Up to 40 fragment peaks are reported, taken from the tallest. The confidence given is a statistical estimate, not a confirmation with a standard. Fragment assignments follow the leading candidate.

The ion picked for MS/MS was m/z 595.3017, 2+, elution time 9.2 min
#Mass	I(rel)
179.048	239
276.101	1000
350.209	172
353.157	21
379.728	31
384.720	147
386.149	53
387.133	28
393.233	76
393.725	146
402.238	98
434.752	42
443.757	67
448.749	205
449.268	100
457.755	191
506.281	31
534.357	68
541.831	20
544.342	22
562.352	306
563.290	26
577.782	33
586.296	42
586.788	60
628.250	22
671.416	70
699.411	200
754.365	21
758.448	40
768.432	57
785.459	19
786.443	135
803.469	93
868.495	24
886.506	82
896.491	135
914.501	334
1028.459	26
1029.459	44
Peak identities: [(179.048, "y1"), (276.101, "y2"), (350.209, "b4++"), (353.157, "internal HSQ"), (384.720, "b5-H2O++"), (386.149, "y3-H2O"), (387.133, "y3-NH3"), (393.725, "b5++"), (448.749, "b6-H2O++"), (449.268, "b2"), (457.755, "b6++"), (506.281, "b7++"), (534.357, "a3"), (544.342, "b3-H2O"), (562.352, "b3"), (586.296, "parent-H2O++"), (586.788, "parent-NH3++"), (628.250, "y5"), (671.416, "a4"), (699.411, "b4"), (758.448, "a5"), (768.432, "b5-H2O"), (786.443, "b5"), (886.506, "a6"), (896.491, "b6-H2O"), (914.501, "b6")]
Best hit: (tmtpro)-GSIHSQPC(cam) [99%]
Molecular formula: C43[13C]7H81N13[15N]2O16S
Calculated mass: 1188.5882 Da
Explained intensity: 86%
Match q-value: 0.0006
Protein match: Protein MON2 homolog (Mon2, Q80TL7)
Residues: 1554-1561
Organism: Mus musculus
Specificity: one end was not made by the enzyme

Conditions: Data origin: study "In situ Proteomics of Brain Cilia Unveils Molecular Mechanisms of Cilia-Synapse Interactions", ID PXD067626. Species sampled: Mus musculus. Conditions of this sample: extract: streptavidin-enriched biotinylated proteins; fraction: fraction 4. The proteins underwent trypsin digestion. How were the ions fragmented? By HCD.